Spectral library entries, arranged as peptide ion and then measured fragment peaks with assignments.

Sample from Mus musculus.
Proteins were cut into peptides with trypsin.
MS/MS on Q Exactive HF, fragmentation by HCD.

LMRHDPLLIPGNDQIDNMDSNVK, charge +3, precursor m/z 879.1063
101.071 9 imm(Q)
129.102 12 y1-H2O
130.086 11 y1-NH3
147.113 24 y1
155.082 5 internal PG
183.150 6 internal PL-CO
186.124 10 internal NV-CO
187.108 6
211.144 4 internal PL
214.118 6 internal NV
216.097 5
246.181 8 y2
248.161 11
260.198 5
268.166 8 internal IPG
269.125 12 internal PGN
301.310 17
301.351 6
324.228 6 internal PLL
327.163 6 b5^2+
341.182 9
342.178 11
357.215 5
375.688 18 b6^2+
384.151 32 internal PGND
401.179 5
418.233 37
432.231 83 b7^2+
440.252 5
447.256 19 y4
474.775 21
488.773 100 b8^2+
495.182 7
512.208 13 internal PGNDQ
531.317 5
545.317 32 b9^2+
562.286 10 y5
625.296 8 internal PGNDQI
626.289 5
651.331 9
653.318 53 b5
688.729 5
693.327 8 y6
703.358 6
740.323 8
750.371 8 b6
764.393 5
764.843 5 y14-H2O^2+
765.327 17 y14-NH3^2+
765.841 7
772.916 6
773.844 86 y14^2+
790.400 5
800.910 5 b14^2+
801.397 8
807.366 20 y7
807.724 5
808.070 5
813.057 7
830.390 10 y15^2+
831.405 6
836.749 9
841.096 7
846.085 22
846.414 50
861.402 9
863.454 26 b7
864.766 6
869.774 8
873.432 6 precursor-NH3^3+
922.390 34 y8
948.543 11 a8
975.519 6
976.539 64 b8
990.503 5
1035.471 17 y9
1061.624 40 a9
1089.623 87 b9
1100.435 7
1146.504 6 y10-NH3
1147.522 7
1155.548 6
1157.538 6
1163.530 12 y10
1175.587 7
1211.079 6
1247.607 9
1248.125 16
1278.555 6 y11
1301.665 43
1303.687 7
1343.606 5
1402.699 8
1416.767 5
1449.624 7 y13
1510.638 6
1511.628 6
1529.654 8 y14-NH3
1531.654 5
1546.684 41 y14
How sure: high, 99%